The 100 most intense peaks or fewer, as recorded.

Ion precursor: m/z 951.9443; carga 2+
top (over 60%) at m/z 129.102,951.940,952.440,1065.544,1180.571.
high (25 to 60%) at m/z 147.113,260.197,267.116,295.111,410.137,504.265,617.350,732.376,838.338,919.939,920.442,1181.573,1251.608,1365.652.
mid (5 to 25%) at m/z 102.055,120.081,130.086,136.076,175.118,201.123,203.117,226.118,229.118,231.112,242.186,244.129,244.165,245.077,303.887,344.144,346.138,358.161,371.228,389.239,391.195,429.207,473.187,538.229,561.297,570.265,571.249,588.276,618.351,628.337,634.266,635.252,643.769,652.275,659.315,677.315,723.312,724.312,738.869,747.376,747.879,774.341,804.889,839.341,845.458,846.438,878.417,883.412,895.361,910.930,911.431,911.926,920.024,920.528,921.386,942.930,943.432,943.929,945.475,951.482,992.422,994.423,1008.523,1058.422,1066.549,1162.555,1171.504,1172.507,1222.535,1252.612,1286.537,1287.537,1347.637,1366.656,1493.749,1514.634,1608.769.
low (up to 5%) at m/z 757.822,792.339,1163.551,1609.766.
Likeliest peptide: M(+15.99)FDKNADGYIDLDELK (confident, 99%)
PTMs: oxidation on M1 | Formula: C83H127N19O30S | Mass error: +1.2 ppm | Cleavages seen: 15 of 15 | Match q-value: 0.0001 | From protein: Troponin C, slow skeletal and cardiac muscles (TNNC1, P63316) | Species: Homo sapiens | Stretches of unproven order: none
Peaks accounted for:
Imm-E 102.055
Imm-F 120.081
y1-H2O 129.102
y1-NH3 130.086
Imm-Y 136.076
y1 147.113
internal-ID-CO 201.123
internal-ID 229.118
b2-CH4SO 231.112
y2-H2O 242.186
internal-DK 244.129
internal-DE 245.077
y2 260.197
a2 267.116
b2 295.111
internal-DLD 344.144
b3-CH4SO 346.138
internal-LDE 358.161
y3-H2O 371.228
y3 389.239
internal-FDK 391.195
b3 410.137
internal-DKNA 429.207
internal-DLDE 473.187
y4 504.265
b4 538.229
b5-CH4SO 588.276
y5 617.350
y5 iso1 618.351
b5-H2O 634.266
b5-NH3 635.252
b11^2+ 643.769
b5 652.275
b6-CH4SO 659.315
b6 723.312
b6 iso1 724.312
y6 732.376
y13-NH3^2+ 738.869
y13^2+ 747.376
y13^2+ iso1 747.879
b13^2+ 757.822
b7-CH4SO 774.341
y14^2+ 804.889
b7 838.338
b7 iso1 839.341
y7 845.458
y15^2+ 878.417
b8 895.361
prec-CH4SO^2+ 919.939
prec-CH4SO^2+ iso1 920.442
prec-H2O^2+ 942.930
prec-NH3^2+ 943.432
prec-NH3^2+ iso1 943.929
prec^2+ 951.940
prec^2+ iso1 952.440
b9-CH4SO 994.423
y8 1008.523
b9 1058.422
y9 1065.544
y9 iso1 1066.549
y10-H2O 1162.555
y10-H2O iso1 1163.551
b10 1171.504
b10 iso1 1172.507
y10 1180.571
y10 iso1 1181.573
b11-CH4SO 1222.535
y11 1251.608
y11 iso1 1252.612
b11 1286.537
b11 iso1 1287.537
y12-H2O 1347.637
y12 1365.652
y12 iso1 1366.656
y13 1493.749
b13 1514.634
y14 1608.769
y14 iso1 1609.766

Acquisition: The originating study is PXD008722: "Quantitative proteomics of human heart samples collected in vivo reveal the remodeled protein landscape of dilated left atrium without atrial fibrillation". In terms of species, the sample is from Homo sapiens. Sample conditions: material: right atrium biopsy; clinical group: mitral valve regurgitation; fraction: 8. The peptides come from proteins digested with trypsin. The instrument was Q Exactive, and the fragmentation method was HCD.